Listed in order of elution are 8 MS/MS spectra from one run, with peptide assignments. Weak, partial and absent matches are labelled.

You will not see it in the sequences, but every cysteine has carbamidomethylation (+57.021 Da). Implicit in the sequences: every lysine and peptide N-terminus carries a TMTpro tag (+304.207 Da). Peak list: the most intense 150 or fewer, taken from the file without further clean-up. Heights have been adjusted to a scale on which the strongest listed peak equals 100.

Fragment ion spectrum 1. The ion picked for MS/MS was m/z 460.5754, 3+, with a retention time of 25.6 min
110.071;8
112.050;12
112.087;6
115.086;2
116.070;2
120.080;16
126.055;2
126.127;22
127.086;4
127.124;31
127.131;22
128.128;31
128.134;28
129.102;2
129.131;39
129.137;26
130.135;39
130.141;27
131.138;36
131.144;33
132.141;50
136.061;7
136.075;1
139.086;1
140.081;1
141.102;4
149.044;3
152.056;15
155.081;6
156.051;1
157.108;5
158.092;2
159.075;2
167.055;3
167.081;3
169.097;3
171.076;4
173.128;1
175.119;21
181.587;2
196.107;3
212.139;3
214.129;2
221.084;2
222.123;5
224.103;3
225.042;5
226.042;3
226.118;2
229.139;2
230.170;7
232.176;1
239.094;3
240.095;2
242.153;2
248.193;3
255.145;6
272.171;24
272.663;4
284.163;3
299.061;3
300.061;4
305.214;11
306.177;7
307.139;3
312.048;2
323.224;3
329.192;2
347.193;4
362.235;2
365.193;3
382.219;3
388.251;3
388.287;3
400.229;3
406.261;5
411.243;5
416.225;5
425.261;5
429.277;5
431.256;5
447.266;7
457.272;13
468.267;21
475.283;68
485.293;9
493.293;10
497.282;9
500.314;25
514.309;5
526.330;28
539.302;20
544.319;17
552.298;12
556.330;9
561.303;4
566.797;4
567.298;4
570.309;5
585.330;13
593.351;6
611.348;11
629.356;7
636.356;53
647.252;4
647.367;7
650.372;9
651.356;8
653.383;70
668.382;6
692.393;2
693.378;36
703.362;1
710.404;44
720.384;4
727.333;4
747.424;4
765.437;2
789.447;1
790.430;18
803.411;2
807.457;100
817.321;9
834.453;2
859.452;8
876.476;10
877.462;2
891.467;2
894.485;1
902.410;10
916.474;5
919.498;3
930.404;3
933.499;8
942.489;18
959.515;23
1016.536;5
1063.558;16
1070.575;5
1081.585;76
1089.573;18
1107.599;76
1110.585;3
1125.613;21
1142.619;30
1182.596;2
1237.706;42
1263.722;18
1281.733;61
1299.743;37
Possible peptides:
  TS(+79.97)PGPAGRPR: firm, 98%
Modifications: phosphorylation on S2; Elemental formula: C49[13C]7H96N17[15N]2O19P; Error: +0.0 ppm; Bonds covered: 8 of 9; Measured neutral mass: 1378.704 Da
Annotated peaks: {"807.46": "y8", "653.38": "y6", "475.28": "b2-H3PO4", "636.36": "y6-NH3", "132.14": "tag reporter", "710.40": "y7", "129.13": "tag reporter", "130.14": "tag reporter", "693.38": "y7-NH3", "131.14": "tag reporter", "131.14": "tag reporter", "127.12": "tag reporter", "128.13": "tag reporter", "128.13": "tag reporter", "130.14": "tag reporter", "129.14": "tag reporter", "272.17": "y2", "126.13": "tag reporter", "127.13": "tag reporter", "468.27": "y4-NH3", "175.12": "y1", "539.30": "y5-NH3", "790.43": "y8-NH3", "305.21": "intact tag", "876.48": "y9-H3PO4", "556.33": "y5", "485.29": "y4", "629.36": "b4-H3PO4", "112.09": "R-NH3 immonium", "255.15": "y2-NH3", "406.26": "b1", "157.11": "y1-H2O", "411.24": "y3-NH3", "347.19": "y7-NH3++", "727.33": "b4", "382.22": "int PAGR", "158.09": "y1-NH3", "226.12": "int GPA"}

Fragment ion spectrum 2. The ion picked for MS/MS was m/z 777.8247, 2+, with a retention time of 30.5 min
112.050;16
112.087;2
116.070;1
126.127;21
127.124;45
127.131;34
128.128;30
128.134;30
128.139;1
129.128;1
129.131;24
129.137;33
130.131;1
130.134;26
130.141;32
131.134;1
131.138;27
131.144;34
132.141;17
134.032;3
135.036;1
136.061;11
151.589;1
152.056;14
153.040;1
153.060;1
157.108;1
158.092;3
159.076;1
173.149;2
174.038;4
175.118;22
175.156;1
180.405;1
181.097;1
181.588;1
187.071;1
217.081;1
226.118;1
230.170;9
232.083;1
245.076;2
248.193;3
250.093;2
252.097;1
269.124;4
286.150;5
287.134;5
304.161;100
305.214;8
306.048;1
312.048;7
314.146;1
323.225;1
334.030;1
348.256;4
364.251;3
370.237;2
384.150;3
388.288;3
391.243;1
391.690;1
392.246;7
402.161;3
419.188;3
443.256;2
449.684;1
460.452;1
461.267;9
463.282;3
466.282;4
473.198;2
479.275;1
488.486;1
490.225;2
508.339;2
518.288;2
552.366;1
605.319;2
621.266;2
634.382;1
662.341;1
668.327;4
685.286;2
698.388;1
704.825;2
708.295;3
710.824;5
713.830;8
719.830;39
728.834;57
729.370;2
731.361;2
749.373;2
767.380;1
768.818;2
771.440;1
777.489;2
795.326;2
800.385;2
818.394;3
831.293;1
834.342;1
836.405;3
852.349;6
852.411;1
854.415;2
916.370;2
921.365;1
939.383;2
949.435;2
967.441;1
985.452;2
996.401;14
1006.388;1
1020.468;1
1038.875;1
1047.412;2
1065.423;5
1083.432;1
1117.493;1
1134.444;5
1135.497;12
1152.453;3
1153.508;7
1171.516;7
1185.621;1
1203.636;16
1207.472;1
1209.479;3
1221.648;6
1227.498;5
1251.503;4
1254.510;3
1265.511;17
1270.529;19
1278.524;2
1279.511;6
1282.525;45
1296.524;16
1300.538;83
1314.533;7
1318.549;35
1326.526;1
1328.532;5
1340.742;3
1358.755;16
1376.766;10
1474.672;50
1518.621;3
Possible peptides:
  SS(+79.97)GSGSSMADER: good, 90%
  S(+79.97)SGSGSSMADER: speculative, 5%
Modifications: phosphorylation on S2; Elemental formula: C50[13C]7H97N16[15N]2O28PS; Error: -0.3 ppm; Bonds covered: 11 of 11; Measured neutral mass: 1553.635 Da
Annotated peaks (first sequence): {"304.16": "y2", "728.83": "precursor-H3PO4++", "127.12": "tag reporter", "131.14": "tag reporter", "127.13": "tag reporter", "129.14": "tag reporter", "130.14": "tag reporter", "128.13": "tag reporter", "128.13": "tag reporter", "131.14": "tag reporter", "130.13": "tag reporter", "129.13": "tag reporter", "175.12": "y1", "126.13": "tag reporter", "132.14": "tag reporter", "996.40": "y10", "461.27": "b2-H3PO4", "305.21": "intact tag", "1153.51": "b10-H3PO4", "392.25": "b1", "852.35": "y8", "1065.42": "b8", "286.15": "y2-H2O", "287.13": "y2-NH3", "836.41": "b7-H3PO4", "402.16": "y3-NH3", "419.19": "y3", "158.09": "y1-NH3", "708.30": "y6", "364.25": "a1", "112.09": "R-NH3 immonium", "621.27": "y5", "749.37": "b6-H3PO4", "518.29": "b3-H3PO4", "1047.41": "b8-H2O", "473.20": "y4-NH3", "939.38": "y9", "795.33": "y7", "490.23": "y4", "768.82": "precursor-H2O++", "605.32": "b4-H3PO4", "916.37": "b7-H2O", "685.29": "b4-H2O", "967.44": "b8-H3PO4", "129.13": "tag reporter", "662.34": "b5-H3PO4", "131.13": "tag reporter", "921.37": "y9-H2O", "157.11": "y1-H2O", "834.34": "y8-H2O", "130.13": "tag reporter", "128.14": "tag reporter"}

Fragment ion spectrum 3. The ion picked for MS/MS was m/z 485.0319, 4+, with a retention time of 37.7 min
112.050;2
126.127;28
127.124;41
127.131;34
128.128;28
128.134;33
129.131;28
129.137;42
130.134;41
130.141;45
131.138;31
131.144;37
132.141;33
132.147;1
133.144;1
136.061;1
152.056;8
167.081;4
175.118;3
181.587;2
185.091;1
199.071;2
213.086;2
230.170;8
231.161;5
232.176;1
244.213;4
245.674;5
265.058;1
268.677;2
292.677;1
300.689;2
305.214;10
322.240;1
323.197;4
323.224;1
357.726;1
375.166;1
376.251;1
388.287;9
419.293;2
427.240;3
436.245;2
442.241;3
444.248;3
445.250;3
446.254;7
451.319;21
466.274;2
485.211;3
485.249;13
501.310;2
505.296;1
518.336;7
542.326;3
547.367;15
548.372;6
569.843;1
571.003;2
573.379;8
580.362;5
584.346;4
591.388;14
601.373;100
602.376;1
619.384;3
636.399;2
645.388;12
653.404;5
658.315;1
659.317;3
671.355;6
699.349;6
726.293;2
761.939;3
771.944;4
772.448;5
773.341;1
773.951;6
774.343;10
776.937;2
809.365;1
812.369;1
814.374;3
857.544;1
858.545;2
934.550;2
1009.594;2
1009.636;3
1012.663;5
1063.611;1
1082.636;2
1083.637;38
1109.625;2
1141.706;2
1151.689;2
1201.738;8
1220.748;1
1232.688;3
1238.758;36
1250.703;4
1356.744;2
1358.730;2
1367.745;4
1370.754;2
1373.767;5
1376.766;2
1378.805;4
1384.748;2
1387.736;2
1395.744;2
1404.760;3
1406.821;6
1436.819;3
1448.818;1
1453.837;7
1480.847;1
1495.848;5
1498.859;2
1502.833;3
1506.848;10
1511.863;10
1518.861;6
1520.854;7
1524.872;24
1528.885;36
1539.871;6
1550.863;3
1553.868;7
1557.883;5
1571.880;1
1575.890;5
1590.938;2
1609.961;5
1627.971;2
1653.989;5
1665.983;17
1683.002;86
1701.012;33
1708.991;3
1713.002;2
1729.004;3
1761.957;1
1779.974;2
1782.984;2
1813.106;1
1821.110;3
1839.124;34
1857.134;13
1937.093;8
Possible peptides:
  RGT(+79.97)PEKEK: firm, 99%
Modifications: phosphorylation on T3; Elemental formula: C63[13C]21H145N16[15N]6O26P; Error: +1.0 ppm; Bonds covered: 7 of 7; Measured neutral mass: 1936.098 Da
Annotated peaks: {"601.37": "b3-H3PO4", "130.14": "tag reporter", "129.14": "tag reporter", "130.13": "tag reporter", "127.12": "tag reporter", "131.14": "tag reporter", "1238.76": "y5", "127.13": "tag reporter", "132.14": "tag reporter", "128.13": "tag reporter", "131.14": "tag reporter", "126.13": "tag reporter", "129.13": "tag reporter", "128.13": "tag reporter", "451.32": "y1", "305.21": "intact tag", "1937.09": "precursor", "518.34": "b2", "699.35": "b3", "671.36": "a3", "231.16": "b1++", "1012.66": "y3", "580.36": "y2", "1378.81": "y7-H3PO4", "1141.71": "y4", "501.31": "b2-NH3", "132.15": "tag reporter", "133.14": "tag reporter", "602.38": "b3-H3PO4 isotope", "1220.75": "y5-H2O"}

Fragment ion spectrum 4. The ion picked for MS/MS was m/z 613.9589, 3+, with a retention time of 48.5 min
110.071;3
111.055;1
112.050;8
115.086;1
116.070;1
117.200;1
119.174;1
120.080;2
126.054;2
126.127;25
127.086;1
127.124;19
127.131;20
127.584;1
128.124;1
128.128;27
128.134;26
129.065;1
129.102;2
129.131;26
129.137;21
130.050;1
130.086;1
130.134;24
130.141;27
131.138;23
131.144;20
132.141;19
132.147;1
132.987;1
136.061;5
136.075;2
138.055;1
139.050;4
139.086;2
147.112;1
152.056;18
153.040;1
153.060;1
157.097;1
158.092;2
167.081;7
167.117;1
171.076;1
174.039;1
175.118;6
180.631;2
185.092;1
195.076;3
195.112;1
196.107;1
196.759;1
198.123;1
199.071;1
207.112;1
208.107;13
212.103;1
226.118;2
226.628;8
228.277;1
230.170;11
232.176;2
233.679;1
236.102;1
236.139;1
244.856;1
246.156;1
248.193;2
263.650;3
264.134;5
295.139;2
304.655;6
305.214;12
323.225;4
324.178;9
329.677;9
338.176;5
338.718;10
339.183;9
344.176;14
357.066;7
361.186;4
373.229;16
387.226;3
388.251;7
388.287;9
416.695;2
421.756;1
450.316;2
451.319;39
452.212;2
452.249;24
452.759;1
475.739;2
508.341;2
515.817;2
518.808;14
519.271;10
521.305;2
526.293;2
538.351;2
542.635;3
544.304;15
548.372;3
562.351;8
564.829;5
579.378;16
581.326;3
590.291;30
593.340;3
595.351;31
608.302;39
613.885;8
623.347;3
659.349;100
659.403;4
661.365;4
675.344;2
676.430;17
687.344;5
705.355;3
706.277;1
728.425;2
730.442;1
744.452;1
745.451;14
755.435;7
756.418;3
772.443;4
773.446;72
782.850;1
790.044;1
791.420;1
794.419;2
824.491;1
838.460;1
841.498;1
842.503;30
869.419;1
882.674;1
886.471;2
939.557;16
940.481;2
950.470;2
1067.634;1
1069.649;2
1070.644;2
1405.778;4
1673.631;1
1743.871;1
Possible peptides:
  M(+15.99)SS(+79.97)PPPS(+79.97)PQK: fair, 75%
  M(+15.99)S(+79.97)SPPPS(+79.97)PQK: speculative, 25%
Measured neutral mass: 1838.855 Da
Annotated peaks (first sequence): {"608.30": "b3-H3PO4", "451.32": "y1", "842.50": "y5-H3PO4", "130.14": "tag reporter", "128.13": "tag reporter", "128.13": "tag reporter", "129.13": "tag reporter", "126.13": "tag reporter", "130.13": "tag reporter", "452.25": "b1", "131.14": "tag reporter", "129.14": "tag reporter", "131.14": "tag reporter", "127.13": "tag reporter", "127.12": "tag reporter", "132.14": "tag reporter", "676.43": "y3", "579.38": "y2", "939.56": "y6-H3PO4", "373.23": "y4-H3PO4++", "745.45": "y4-H3PO4", "518.81": "y7-H3PO4++", "305.21": "intact tag", "338.72": "y3++", "519.27": "y6++", "562.35": "y2-NH3", "659.40": "y3-NH3", "705.36": "b4-H3PO4", "940.48": "y5", "706.28": "b3", "421.76": "y5-H3PO4++", "128.12": "tag reporter", "132.15": "tag reporter"}

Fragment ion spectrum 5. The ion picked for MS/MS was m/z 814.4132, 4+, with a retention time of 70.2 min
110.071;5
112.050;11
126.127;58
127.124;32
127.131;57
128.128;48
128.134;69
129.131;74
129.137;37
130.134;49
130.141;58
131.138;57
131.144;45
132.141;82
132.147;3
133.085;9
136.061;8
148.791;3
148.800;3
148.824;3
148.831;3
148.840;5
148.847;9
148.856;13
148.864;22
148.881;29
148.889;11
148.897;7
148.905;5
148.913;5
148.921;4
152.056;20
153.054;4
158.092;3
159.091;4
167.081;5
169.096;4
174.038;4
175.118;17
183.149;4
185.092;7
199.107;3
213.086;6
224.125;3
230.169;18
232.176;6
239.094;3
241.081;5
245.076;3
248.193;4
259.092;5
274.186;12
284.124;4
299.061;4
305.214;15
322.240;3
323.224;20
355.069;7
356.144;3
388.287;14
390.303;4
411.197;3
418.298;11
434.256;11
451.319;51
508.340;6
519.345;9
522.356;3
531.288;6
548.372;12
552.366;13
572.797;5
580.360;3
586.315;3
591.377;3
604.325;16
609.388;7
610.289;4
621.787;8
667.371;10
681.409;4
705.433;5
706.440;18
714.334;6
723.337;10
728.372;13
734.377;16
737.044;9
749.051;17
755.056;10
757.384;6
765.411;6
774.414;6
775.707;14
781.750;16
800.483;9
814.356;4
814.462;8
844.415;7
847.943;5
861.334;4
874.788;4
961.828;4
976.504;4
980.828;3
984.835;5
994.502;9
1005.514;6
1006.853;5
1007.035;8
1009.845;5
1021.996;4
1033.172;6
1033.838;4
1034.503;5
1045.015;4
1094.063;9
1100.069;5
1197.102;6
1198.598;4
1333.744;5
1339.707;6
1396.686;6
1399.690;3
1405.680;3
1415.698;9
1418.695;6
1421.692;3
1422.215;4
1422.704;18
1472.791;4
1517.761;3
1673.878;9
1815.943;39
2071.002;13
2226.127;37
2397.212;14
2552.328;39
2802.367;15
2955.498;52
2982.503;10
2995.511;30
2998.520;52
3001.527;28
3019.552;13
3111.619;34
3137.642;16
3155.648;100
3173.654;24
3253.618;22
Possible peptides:
  ETS(+79.97)PTRGEPVPAWEGKSPEQEVR: fair, 65%
  ET(+79.97)SPTRGEPVPAWEGKSPEQEVR: speculative, 20%
Measured neutral mass: 3253.624 Da
Annotated peaks (first sequence): {"132.14": "tag reporter", "129.13": "tag reporter", "128.13": "tag reporter", "130.14": "tag reporter", "126.13": "tag reporter", "127.13": "tag reporter", "131.14": "tag reporter", "130.13": "tag reporter", "128.13": "tag reporter", "131.14": "tag reporter", "129.14": "tag reporter", "127.12": "tag reporter", "175.12": "y1", "604.33": "b3-H3PO4", "305.21": "intact tag", "274.19": "y2", "434.26": "b1", "667.37": "y9++", "621.79": "b8++", "1007.04": "y15++", "844.42": "y7", "531.29": "y4", "1197.10": "b16-H2O++", "757.38": "y6", "847.94": "b13-H3PO4++", "572.80": "b8-H3PO4++", "1100.07": "y17++", "1333.74": "y9", "159.09": "W immonium", "132.15": "tag reporter", "158.09": "y1-NH3"}

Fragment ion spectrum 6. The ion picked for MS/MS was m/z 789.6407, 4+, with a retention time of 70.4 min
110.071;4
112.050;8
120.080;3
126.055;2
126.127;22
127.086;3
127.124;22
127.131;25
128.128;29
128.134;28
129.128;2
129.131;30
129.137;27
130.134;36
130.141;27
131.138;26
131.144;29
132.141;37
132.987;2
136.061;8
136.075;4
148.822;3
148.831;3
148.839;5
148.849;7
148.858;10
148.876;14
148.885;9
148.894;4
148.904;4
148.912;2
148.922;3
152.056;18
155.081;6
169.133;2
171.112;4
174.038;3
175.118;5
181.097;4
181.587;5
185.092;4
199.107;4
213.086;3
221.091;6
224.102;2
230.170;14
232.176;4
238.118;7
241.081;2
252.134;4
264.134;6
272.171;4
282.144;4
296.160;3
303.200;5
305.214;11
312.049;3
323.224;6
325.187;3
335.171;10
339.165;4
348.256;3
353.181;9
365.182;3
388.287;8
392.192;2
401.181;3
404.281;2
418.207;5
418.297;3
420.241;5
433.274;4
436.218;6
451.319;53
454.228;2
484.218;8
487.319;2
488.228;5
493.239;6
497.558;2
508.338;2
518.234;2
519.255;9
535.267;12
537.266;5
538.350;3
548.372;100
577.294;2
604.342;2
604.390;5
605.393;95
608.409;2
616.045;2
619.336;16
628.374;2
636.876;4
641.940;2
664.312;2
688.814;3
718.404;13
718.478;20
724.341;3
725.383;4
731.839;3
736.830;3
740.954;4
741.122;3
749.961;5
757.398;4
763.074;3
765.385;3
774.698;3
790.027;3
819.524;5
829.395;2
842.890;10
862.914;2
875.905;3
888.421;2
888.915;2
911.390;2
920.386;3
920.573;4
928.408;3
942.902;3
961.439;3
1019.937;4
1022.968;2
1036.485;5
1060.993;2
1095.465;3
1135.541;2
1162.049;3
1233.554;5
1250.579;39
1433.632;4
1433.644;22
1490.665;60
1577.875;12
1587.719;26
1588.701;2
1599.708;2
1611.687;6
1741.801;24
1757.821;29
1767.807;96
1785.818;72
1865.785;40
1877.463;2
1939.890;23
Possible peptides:
  DDERSEVDGGS(+79.97)GPPTPGPTTTLGPK: good, 95%
  DDERSEVDGGSGPPT(+79.97)PGPTTTLGPK: speculative, 5%
Modifications: phosphorylation on S11; Elemental formula: C118[13C]14H214N31[15N]4O51P; Error: +0.6 ppm; Bonds covered: 13 of 24; Measured neutral mass: 3154.534 Da
Annotated peaks (first sequence): {"548.37": "y2", "605.39": "y3", "1785.82": "b15-H3PO4", "1490.67": "b12-H3PO4", "451.32": "y1", "1865.79": "b15-H2O", "1250.58": "b8", "132.14": "tag reporter", "130.13": "tag reporter", "129.13": "tag reporter", "131.14": "tag reporter", "128.13": "tag reporter", "128.13": "tag reporter", "129.14": "tag reporter", "130.14": "tag reporter", "1587.72": "b13-H3PO4", "131.14": "tag reporter", "127.13": "tag reporter", "1939.89": "b17-H3PO4", "126.13": "tag reporter", "1433.64": "b11-H3PO4", "127.12": "tag reporter", "718.48": "y4", "535.27": "b2", "305.21": "intact tag", "842.89": "b14-H3PO4++", "353.18": "int GPPT", "155.08": "int GP", "819.52": "y5", "303.20": "y3++", "420.24": "b1", "1036.49": "b6", "1233.55": "b8-NH3", "181.10": "int PT-H2O", "171.11": "int LG", "636.88": "y10++", "199.11": "int PT", "920.57": "y6", "252.13": "int GPP", "296.16": "int PPT", "127.09": "int GP-CO", "454.23": "b5++", "664.31": "b3", "129.13": "tag reporter"}

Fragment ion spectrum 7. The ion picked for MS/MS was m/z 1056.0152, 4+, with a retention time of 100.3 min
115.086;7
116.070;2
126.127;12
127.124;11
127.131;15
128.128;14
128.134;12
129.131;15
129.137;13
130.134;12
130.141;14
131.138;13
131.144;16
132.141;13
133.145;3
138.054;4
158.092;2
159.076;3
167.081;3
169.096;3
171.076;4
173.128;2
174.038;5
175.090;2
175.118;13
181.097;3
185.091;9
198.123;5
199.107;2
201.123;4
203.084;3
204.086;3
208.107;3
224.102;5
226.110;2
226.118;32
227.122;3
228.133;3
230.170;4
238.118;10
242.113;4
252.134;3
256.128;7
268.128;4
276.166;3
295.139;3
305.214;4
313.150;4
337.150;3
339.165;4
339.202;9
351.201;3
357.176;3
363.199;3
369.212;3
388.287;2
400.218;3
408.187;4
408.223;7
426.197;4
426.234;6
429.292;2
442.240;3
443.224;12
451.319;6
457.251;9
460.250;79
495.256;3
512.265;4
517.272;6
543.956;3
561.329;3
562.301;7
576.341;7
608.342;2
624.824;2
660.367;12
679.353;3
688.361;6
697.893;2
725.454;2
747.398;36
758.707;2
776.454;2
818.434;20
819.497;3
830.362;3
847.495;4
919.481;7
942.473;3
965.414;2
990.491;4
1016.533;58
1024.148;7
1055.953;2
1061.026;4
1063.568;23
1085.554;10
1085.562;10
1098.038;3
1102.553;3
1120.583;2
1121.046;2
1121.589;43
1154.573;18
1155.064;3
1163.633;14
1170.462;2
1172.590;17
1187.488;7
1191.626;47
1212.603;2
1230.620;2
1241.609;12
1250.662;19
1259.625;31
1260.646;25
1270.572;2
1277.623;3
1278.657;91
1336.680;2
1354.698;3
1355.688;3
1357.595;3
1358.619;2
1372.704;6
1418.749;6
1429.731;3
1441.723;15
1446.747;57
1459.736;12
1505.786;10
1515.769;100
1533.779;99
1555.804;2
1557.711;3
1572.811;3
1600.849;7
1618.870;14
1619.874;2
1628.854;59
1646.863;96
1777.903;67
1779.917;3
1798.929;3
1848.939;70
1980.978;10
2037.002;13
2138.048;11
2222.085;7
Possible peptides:
  RDISASEGASPASLMAMGTTSPQLSLSSS(+79.97)PTASVTPSTR: good, 95%
Modifications: phosphorylation on S29; Elemental formula: C165[13C]7H292N47[15N]2O67PS2; Error: +0.3 ppm; Bonds covered: 28 of 38; Measured neutral mass: 4220.032 Da
Annotated peaks: {"1515.77": "b13-H2O", "1533.78": "b13", "1646.86": "b14", "1278.66": "b10", "460.25": "y4", "1848.94": "b16", "1777.90": "b15", "1628.85": "b14-H2O", "1016.53": "y10", "1446.75": "b12", "1191.63": "b9", "747.40": "y7", "226.12": "int PQ", "1259.63": "y13-H3PO4", "1260.65": "b10-H2O", "1063.57": "b7", "818.43": "y8", "1250.66": "a10", "1172.59": "y12-H3PO4", "131.14": "tag reporter", "127.13": "tag reporter", "129.13": "tag reporter", "1163.63": "a9", "128.13": "tag reporter", "1618.87": "a14", "130.14": "tag reporter", "175.12": "y1", "131.14": "tag reporter", "2037.00": "b18", "129.14": "tag reporter", "132.14": "tag reporter", "126.13": "tag reporter", "130.13": "tag reporter", "128.13": "tag reporter", "1459.74": "y15-H3PO4", "660.37": "y6", "443.22": "y4-NH3", "2138.05": "b19", "127.12": "tag reporter", "238.12": "int ASP-H2O", "1085.56": "y11-H3PO4", "1505.79": "a13", "185.09": "int SP", "339.20": "int PQL", "919.48": "y9", "256.13": "int ASP", "576.34": "b2", "2222.09": "b20-NH3", "426.23": "int SPQL", "1418.75": "a12", "1372.70": "y14-H3PO4", "688.36": "b11++", "198.12": "int PQ-CO", "313.15": "int SPQ", "201.12": "int IS", "305.21": "intact tag", "990.49": "b17++", "847.50": "b5", "227.12": "int PQ isotope", "363.20": "y3", "169.10": "int PA", "167.08": "int SP-H2O", "181.10": "int PT-H2O", "819.50": "a5", "203.08": "int MA", "133.15": "tag reporter", "442.24": "y4-H2O", "1357.60": "y13", "159.08": "int SA", "679.35": "b11-H2O++", "276.17": "y2", "357.18": "int PTAS", "369.21": "int PASL", "1572.81": "y16-H3PO4", "1557.71": "y15", "295.14": "int SPQ-H2O", "1429.73": "b12-NH3", "175.09": "int MA-CO", "173.13": "int IS-CO", "199.11": "int PT", "1120.58": "b8", "1270.57": "y12", "1619.87": "a14 isotope", "776.45": "b4", "158.09": "y1-NH3"}

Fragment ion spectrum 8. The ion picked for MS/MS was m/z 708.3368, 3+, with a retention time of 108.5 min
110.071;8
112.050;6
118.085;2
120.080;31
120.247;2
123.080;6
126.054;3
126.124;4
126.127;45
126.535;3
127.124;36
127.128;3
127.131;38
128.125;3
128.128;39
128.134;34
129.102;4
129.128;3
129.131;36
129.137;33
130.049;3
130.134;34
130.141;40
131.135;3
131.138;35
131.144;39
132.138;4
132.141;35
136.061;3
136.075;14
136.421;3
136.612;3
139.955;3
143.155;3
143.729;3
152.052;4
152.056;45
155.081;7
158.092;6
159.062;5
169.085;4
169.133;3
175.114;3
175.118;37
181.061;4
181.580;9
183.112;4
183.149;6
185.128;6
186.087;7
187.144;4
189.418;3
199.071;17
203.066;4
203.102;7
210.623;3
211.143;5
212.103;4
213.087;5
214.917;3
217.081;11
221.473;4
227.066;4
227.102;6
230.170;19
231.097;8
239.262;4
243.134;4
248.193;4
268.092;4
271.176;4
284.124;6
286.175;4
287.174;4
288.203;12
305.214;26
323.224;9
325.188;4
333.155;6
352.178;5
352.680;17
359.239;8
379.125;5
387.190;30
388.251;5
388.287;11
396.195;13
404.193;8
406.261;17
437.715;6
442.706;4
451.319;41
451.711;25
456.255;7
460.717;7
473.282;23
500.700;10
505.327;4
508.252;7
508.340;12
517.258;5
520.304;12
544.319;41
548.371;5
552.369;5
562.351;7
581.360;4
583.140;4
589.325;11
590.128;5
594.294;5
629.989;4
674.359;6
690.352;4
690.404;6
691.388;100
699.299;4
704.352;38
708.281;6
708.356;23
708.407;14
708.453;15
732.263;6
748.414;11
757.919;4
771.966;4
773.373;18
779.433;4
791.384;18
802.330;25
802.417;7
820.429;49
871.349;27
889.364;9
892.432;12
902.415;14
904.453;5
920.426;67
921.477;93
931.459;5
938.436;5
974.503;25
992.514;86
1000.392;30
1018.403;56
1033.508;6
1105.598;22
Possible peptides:
  TNS(+79.97)DSELATEFANAIR: firm, 99%
Modifications: phosphorylation on S3; Elemental formula: C80[13C]7H141N22[15N]2O35P; Error: -0.9 ppm; Bonds covered: 14 of 15; Measured neutral mass: 2121.989 Da
Annotated peaks: {"691.39": "y6", "921.48": "y8", "992.51": "y9", "920.43": "b6-H3PO4", "1018.40": "b6", "820.43": "y7", "126.13": "tag reporter", "544.32": "y5", "130.14": "tag reporter", "131.14": "tag reporter", "128.13": "tag reporter", "127.13": "tag reporter", "704.35": "b4-H3PO4", "175.12": "y1", "129.13": "tag reporter", "127.12": "tag reporter", "132.14": "tag reporter", "131.14": "tag reporter", "130.13": "tag reporter", "128.13": "tag reporter", "129.14": "tag reporter", "120.08": "F immonium", "1000.39": "b6-H2O", "871.35": "b5-H2O", "305.21": "intact tag", "974.50": "y9-H2O", "802.33": "b4", "473.28": "y4", "1105.60": "y10", "791.38": "b5-H3PO4", "406.26": "b1", "199.07": "int SE-H2O", "520.30": "b2", "288.20": "y2", "217.08": "int SE", "589.33": "b3-H3PO4", "889.36": "b5", "404.19": "int FANA", "359.24": "y3", "231.10": "int TE", "203.10": "int TE-CO", "186.09": "int AN", "456.26": "y4-NH3", "802.42": "y7-H2O", "674.36": "y6-NH3", "1033.51": "b7-H3PO4", "185.13": "int LA", "333.16": "int FAN", "158.09": "y1-NH3", "213.09": "int TE-H2O", "904.45": "y8-NH3", "203.07": "int DS", "271.18": "y2-NH3", "286.18": "int LAT", "126.12": "tag reporter", "132.14": "tag reporter", "243.13": "int EL", "127.13": "tag reporter", "131.14": "tag reporter", "128.13": "tag reporter", "129.13": "tag reporter"}

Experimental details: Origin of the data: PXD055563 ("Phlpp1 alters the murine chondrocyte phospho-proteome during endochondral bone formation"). The sample originates from Mus musculus. Recorded for this sample: material: chondrocytes; extract: phosphopeptide enriched (Fe-NTA); fraction: 01. Proteins were digested with trypsin. Measurements were performed with Orbitrap Fusion Lumos as the instrument.